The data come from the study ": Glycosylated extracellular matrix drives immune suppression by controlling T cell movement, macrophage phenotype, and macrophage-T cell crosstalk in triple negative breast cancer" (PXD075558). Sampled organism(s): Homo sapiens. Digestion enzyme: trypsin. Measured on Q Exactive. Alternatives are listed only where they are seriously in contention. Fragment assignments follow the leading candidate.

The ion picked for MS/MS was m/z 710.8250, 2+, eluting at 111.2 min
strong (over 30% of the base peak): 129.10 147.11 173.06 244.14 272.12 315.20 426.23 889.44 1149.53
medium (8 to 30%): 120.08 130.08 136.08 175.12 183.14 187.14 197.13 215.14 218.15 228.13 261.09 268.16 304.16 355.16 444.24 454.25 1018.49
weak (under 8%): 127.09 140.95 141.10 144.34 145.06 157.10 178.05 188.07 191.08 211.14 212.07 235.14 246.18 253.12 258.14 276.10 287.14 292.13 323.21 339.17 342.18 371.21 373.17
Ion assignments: y1 at 147.11, y2 at 218.15, y3 at 315.20, y4 at 444.24, y8 at 889.44, y9 at 1018.49, y10 at 1149.53, b2 at 173.06, b3 at 272.12, y1-H2O at 129.10, y4-H2O at 426.23, a2 at 145.06, internal GV at 157.10, internal ME at 261.09
Likeliest peptide: DGVMEMNSIEPAK 99%
Modifications: none; Elemental formula: C58H97N15O22S2; Calculated mass: 1419.6374 Da; Precursor error: -1.4 ppm; Intensity explained: 55%; Cleavages seen: 8 of 12; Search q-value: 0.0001; From protein: Solute carrier family 2, facilitated glucose transporter member 3 (SLC2A3, P11169); Protein positions: 478-490; Protein's organism: Homo sapiens